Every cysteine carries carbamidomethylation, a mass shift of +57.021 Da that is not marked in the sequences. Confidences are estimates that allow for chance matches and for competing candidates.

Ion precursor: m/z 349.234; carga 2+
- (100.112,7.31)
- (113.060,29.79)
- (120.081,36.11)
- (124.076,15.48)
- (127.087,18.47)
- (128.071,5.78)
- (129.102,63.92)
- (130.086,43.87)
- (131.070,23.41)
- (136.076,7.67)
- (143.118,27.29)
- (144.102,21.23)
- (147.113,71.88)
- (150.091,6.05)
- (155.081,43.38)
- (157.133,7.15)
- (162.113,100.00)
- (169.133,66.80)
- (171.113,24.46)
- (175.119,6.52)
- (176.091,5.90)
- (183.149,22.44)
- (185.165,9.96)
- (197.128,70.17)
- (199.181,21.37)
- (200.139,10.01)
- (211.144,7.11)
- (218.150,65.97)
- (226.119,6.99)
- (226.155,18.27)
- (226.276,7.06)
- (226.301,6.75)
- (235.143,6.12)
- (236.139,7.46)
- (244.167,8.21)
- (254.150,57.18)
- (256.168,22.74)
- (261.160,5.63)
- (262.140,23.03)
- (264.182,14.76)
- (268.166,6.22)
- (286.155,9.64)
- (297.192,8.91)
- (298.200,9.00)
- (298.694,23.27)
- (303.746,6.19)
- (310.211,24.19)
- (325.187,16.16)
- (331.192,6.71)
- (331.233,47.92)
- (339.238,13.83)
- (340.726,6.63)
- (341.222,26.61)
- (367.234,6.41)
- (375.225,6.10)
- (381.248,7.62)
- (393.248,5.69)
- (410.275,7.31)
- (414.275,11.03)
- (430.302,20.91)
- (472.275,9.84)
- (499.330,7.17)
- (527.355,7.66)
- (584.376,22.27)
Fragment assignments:
| m/z | ion |
|---|---|
| 147.113 | y1 +K |
| 218.150 | y2 +A |
| 331.233 | y3 +I |
| 430.302 | y4 +V |
| 527.355 | y5 +P |
| 264.182 | y5++ |
| 584.376 | y6 +G |
| 171.113 | b2 +LG |
| 268.166 | b3 +P |
| 367.234 | b4 +V |
| 129.102 | y1-H2O |
| 130.086 | y1-NH3 |
| 200.139 | y2-H2O |
| 143.118 | a2 |
| 339.238 | a4 |
| 254.150 | GPV internal |
| 310.211 | PVI internal |
| 381.248 | PVIA internal |
Rank 1: LGPVIAK
Estimated probability: 98%
Alternatives: none found
Formula: C33H60N8O8; Backbone bonds with an ion: 6 of 6; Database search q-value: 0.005; Source protein: ATP synthase subunit b, mitochondrial (ATPsynB, Q94516); Location: 106-112; Taxon: Drosophila melanogaster; Precursor neutral mass: 696.453 Da; Stretches of unproven order: none

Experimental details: The sample originates from Drosophila melanogaster. The study asks how Drosophila Neuroligin 2 (DNlg2) controls F-actin assembly at the neuromuscular junction. Mass spectrometry was used to find DNlg2-interacting proteins. One experiment used GFP-Trap pull-down of EGFP-tagged DNlg2 against a GFP-only control. The other used GST pull-downs of the extracellular and intracellular DNlg2 fragments incubated with adult fly head lysate. The sample: extract: affinity pull-down. The sample was digested using trypsin. The instrument was Q Exactive, and the fragmentation method was HCD.